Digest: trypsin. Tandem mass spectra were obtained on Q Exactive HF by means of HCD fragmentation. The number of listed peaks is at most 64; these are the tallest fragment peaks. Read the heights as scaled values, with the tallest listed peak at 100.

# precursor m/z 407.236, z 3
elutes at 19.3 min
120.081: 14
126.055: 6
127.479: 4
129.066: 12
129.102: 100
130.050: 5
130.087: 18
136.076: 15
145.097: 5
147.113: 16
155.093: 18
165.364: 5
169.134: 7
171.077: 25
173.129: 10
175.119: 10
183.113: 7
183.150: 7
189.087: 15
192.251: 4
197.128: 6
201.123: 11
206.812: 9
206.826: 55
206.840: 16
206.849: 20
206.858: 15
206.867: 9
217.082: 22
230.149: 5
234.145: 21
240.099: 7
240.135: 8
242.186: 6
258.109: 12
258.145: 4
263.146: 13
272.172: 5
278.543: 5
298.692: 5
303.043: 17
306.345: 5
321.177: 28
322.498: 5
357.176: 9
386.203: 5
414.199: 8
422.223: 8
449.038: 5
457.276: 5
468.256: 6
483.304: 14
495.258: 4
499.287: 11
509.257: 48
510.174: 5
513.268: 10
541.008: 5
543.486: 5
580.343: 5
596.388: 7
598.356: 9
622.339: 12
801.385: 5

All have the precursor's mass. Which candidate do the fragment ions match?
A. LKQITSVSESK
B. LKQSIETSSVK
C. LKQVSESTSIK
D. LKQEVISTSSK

Answer: D

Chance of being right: 99%
Fragment matches:
- 129.102: y(1)-H2O+
- 509.257: y(5)+
- 321.177: y(3)+
- 234.145: y(2)+
- 130.087: y(1)-NH3+
- 147.113: y(1)+
- 622.339: y(6)+
- 499.287: b(4)+
- 357.176: int. QEV
- 598.356: b(5)+
- 422.223: y(4)+
- 242.186: b(2)+
- 386.203: int. KQE
- 580.343: b(5)-H2O+